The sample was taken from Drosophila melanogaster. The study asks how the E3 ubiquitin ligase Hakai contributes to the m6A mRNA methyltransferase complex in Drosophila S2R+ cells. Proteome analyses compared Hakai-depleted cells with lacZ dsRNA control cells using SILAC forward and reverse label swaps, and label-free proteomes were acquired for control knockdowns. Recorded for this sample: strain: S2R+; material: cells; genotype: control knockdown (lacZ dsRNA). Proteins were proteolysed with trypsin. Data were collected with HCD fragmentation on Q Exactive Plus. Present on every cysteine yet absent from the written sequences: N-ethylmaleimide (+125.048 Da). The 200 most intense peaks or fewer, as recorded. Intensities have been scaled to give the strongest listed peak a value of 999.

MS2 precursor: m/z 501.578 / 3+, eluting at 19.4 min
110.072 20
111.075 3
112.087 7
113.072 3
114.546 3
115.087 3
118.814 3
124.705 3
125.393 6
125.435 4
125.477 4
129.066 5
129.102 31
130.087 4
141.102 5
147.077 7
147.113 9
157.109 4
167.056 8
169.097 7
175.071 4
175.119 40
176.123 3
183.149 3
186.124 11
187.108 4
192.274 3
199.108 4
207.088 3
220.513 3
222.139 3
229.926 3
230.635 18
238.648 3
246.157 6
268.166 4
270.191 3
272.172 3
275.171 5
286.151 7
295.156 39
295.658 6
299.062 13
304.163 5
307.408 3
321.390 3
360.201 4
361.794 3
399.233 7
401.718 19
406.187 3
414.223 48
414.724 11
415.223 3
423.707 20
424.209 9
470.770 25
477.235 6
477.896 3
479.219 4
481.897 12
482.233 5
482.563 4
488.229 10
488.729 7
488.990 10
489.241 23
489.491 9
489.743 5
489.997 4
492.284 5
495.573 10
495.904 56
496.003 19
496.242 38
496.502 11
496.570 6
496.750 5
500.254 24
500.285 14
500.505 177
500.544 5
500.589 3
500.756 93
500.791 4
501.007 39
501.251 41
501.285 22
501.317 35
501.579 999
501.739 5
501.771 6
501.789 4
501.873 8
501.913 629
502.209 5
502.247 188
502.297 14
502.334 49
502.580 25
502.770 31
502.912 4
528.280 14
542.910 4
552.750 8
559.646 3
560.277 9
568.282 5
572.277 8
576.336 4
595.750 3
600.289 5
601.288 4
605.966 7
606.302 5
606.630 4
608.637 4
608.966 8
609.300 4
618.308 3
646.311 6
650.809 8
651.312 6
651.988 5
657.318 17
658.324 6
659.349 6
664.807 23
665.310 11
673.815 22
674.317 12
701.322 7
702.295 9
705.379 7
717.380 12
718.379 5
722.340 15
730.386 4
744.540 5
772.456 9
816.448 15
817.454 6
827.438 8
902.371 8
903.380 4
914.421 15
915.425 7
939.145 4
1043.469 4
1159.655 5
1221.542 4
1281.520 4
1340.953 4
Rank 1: RLEQ(deam)EQEERER, probability 0.99
Modifications: deamidation on Q4; Intensity explained: 41%; Bond coverage: 9 of 10; Protein: Eukaryotic translation initiation factor 3 subunit A (eIF3a, Q9VN25); Residues: 614-624; Taxon: Drosophila melanogaster; Precursor neutral mass: 1501.712 Da
Annotation: y1 +R at 175.119 | y2 +E at 304.163 | y3^2+ +R at 230.635 | y4^2+ +E at 295.156 | y6^2+ +QE at 423.707 | y7^2+ +E at 488.229 | y8^2+ +Q(deam) at 552.750 | y10^2+ +LE at 673.815 | b2 +RL at 270.191 | b3 +E at 399.233 | b4 +Q(deam) at 528.280 | b5 +E at 657.318 | b7 +QE at 914.421 | b8 +E at 1043.469 | b9^2+ +R at 600.289 | b10^2+ +E at 664.807 | y1-H2O at 157.109 | y2-H2O at 286.151 | y4-NH3 at 572.277 | y5-NH3 at 701.322 | y7-H2O^2+ at 479.219 | a4 at 500.285 | p-H2O^3+ at 495.573 | p-NH3^3+ at 495.904 | p^3+ at 501.579 | Imm-R-NH3 at 112.087 | y1 isotope at 176.123 | y4^2+ isotope at 295.658 | y6^2+ isotope at 424.209 | y7^2+ isotope at 488.729 | p-NH3^3+ isotope at 496.242 | b5 isotope at 658.324 | b10^2+ isotope at 665.310 | y10^2+ isotope at 674.317 | b7 isotope at 915.425